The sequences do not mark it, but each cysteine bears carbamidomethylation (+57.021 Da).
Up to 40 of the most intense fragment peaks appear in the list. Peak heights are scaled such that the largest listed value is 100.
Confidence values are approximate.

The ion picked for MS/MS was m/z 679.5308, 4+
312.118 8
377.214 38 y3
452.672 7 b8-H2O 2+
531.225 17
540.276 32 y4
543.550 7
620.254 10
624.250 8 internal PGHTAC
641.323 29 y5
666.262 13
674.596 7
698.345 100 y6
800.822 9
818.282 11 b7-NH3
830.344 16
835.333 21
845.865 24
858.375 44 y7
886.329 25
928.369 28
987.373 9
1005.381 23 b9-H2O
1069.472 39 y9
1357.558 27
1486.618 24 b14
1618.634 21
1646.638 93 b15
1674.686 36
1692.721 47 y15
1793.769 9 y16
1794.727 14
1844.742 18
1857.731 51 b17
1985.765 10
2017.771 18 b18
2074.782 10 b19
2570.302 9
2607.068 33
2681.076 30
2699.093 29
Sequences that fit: {"KCQNCGSSTPGHTACPNCGTYTTR": "90%"}
Mass error: -4.2 ppm; Backbone bonds with an ion: 9 of 23; From protein: Large ribosomal subunit protein bL32 (rpmF, B2UMG0)

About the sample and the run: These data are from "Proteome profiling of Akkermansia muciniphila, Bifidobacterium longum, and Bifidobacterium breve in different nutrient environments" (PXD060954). Sample organism: Akkermansia muciniphila ATCC BAA-835. Proteins were digested with trypsin. Instrument | timsTOF Pro.